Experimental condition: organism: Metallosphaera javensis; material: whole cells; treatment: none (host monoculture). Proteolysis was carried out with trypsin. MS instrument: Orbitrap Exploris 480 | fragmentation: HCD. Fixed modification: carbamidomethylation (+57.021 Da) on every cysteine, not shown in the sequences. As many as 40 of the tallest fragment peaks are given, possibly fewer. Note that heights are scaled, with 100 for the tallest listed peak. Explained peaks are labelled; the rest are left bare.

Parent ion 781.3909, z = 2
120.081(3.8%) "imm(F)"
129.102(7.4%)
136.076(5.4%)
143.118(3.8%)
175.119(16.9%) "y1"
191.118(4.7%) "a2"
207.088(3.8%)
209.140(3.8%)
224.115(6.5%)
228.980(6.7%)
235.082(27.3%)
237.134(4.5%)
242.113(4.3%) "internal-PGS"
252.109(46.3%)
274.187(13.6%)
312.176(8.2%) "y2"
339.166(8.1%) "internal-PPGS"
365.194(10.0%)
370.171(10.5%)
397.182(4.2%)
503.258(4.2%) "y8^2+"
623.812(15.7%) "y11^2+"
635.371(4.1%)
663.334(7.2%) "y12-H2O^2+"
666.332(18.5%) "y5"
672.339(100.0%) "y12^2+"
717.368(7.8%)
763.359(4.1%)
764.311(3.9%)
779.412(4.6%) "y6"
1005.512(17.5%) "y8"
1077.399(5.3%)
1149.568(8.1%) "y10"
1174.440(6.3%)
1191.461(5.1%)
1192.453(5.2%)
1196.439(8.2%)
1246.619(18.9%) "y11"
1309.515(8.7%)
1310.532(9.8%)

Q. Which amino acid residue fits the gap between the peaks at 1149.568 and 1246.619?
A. They sit 97.051 apart, and that matches proline (P) (residue mass 97.053).

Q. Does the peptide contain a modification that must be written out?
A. The answer is no.

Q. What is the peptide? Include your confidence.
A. AFPPGSPEIPQEHR (99%)

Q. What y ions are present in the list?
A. y1, y2, y5, y6, y8, y10, y11 and y12.

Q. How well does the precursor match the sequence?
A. theoretical_mz=781.3915; error=-0.8 ppm.